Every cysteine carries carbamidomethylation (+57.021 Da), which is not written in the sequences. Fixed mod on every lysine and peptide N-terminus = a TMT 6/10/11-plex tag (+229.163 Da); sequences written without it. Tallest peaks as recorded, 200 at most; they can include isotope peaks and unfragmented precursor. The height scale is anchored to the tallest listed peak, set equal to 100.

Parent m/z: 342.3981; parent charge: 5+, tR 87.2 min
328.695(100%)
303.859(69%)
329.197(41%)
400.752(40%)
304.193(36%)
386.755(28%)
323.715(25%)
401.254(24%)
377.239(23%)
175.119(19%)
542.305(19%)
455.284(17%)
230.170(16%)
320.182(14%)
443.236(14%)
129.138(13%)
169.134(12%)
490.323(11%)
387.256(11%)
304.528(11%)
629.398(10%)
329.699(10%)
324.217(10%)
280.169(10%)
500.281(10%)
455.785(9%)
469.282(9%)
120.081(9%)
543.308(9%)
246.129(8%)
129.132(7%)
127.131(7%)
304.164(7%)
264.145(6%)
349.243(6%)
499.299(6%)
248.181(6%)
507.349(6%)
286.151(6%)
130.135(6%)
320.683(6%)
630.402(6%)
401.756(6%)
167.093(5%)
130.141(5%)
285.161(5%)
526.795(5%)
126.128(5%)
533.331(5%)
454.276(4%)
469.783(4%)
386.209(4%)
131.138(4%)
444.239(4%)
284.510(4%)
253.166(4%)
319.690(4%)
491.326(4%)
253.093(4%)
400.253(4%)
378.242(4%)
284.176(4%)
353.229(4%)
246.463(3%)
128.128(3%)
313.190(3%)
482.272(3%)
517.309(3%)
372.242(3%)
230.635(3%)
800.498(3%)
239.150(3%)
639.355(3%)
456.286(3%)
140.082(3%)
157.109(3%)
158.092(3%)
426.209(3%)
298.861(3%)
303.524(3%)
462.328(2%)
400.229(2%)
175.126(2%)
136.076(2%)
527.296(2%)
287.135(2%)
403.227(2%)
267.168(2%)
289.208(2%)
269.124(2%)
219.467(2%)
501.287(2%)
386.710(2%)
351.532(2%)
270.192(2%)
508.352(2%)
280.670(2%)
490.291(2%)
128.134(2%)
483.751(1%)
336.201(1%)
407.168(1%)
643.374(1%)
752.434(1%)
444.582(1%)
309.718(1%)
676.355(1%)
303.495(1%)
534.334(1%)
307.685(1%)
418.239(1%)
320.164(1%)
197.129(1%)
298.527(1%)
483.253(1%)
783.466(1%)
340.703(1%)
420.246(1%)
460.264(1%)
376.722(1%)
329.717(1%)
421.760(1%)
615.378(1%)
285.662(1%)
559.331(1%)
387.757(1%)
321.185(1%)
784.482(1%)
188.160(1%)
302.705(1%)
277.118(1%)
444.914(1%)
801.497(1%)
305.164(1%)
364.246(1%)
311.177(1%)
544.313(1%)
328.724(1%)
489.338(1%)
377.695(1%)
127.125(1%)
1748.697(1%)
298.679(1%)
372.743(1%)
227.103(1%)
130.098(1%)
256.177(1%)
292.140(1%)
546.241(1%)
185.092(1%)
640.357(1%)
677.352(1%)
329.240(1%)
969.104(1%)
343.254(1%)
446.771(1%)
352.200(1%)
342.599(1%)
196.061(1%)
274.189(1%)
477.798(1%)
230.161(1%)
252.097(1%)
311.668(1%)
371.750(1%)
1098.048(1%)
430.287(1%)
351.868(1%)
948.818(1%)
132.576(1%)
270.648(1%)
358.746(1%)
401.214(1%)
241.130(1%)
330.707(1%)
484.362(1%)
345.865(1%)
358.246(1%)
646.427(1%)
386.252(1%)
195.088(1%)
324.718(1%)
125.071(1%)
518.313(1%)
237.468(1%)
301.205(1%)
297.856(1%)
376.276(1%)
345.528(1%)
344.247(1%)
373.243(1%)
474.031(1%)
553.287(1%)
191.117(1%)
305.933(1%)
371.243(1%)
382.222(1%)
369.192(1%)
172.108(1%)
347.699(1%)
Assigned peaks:
175.12 → y1
304.16 → y2
460.26 → y3
230.64 → y3²⁺
559.33 → y4
280.17 → y4²⁺
328.70 → y5²⁺
219.47 → y5³⁺
386.21 → y6²⁺
303.50 → y7³⁺
483.25 → y8²⁺
444.58 → y11³⁺
377.24 → b1
490.32 → b2
646.43 → b3
323.72 → b3²⁺
372.24 → b4²⁺
800.50 → b5
400.75 → b5²⁺
469.28 → b6²⁺
313.19 → b6³⁺
526.80 → b7²⁺
351.53 → b7³⁺
157.11 → y1-H2O
158.09 → y1-NH3
286.15 → y2-H2O
287.14 → y2-NH3
443.24 → y3-NH3
542.31 → y4-NH3
639.36 → y5-NH3
319.69 → y5-H2O²⁺
320.18 → y5-NH3²⁺
377.70 → y6-NH3²⁺
629.40 → b3-NH3
783.47 → b5-NH3
349.24 → a1
462.33 → a2
167.09 → internal GH-CO
169.13 → internal PV-CO
195.09 → internal GH
197.13 → internal PV
253.09 → internal HD
256.18 → internal VR
270.19 → internal LR
292.14 → internal PGH
353.23 → internal PVR
407.17 → internal PGHD
482.27 → internal PVRE
120.08 → imm F
230.17 → tag ion
126.13 → reporter
127.13 → reporter
127.13 → reporter
128.13 → reporter
128.13 → reporter
129.13 → reporter
129.14 → reporter
130.14 → reporter
130.14 → reporter
131.14 → reporter
280.67 → y4²⁺ iso1
305.16 → y2 iso1
320.68 → y5-NH3²⁺ iso1
321.19 → y5-NH3²⁺ iso2
324.22 → b3²⁺ iso1
324.72 → b3²⁺ iso2
329.20 → y5²⁺ iso1
329.70 → y5²⁺ iso2
351.87 → b7³⁺ iso1
352.20 → b7³⁺ iso2
372.74 → b4²⁺ iso1
373.24 → b4²⁺ iso2
378.24 → b1 iso1
386.71 → y6²⁺ iso1
401.25 → b5²⁺ iso1
401.76 → b5²⁺ iso2
444.24 → y3-NH3 iso1
444.91 → y11³⁺ iso1
469.78 → b6²⁺ iso1
483.75 → y8²⁺ iso1
491.33 → b2 iso1
527.30 → b7²⁺ iso1
543.31 → y4-NH3 iso1
544.31 → y4-NH3 iso2
630.40 → b3-NH3 iso1
640.36 → y5-NH3 iso1
801.50 → b5 iso1
Assignment: FLRPGHDPVRER
How sure: very strong
PTMs: only the fixed ones; Molecular formula: C73[13C]4H123N24[15N]O19; Precursor mass error: +0.6 ppm; Cleavages seen: 11 of 11; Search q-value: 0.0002; Organism: Homo sapiens; Precursor neutral mass: 1706.954 Da

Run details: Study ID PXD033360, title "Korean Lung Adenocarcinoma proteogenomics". The sample was prepared from Homo sapiens. Recorded for this sample: material: lung tissue; clinical group: never-smoker lung adenocarcinoma without EGFR or ALK alteration; extract: tryptic peptides, high-pH reversed-phase fraction, global proteome; fraction: 10. Protease: trypsin. The peptide ions were fragmented by HCD; the mass spectrometer was Q Exactive.